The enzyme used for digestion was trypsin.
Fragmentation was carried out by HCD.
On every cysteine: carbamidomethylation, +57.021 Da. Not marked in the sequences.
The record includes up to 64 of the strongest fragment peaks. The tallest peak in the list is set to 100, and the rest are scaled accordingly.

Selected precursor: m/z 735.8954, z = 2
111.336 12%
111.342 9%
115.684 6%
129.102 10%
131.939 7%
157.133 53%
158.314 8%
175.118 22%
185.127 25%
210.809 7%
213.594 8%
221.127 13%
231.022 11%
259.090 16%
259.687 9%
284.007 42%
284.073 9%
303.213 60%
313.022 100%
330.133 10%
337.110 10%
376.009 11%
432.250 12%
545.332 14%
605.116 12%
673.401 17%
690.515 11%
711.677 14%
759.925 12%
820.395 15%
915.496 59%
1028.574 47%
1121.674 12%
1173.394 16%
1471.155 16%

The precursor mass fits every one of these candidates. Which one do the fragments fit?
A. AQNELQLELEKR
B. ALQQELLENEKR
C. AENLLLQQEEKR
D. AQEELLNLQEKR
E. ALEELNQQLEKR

E, ALEELNQQLEKR.

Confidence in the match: 0.99
Peaks accounted for:
ion	m/z
a2	157.133
y1	175.118
b2	185.127
EE internal	259.090
y2	303.213
y3	432.250
y4	545.332
y5	673.401
y7	915.496
y8	1028.574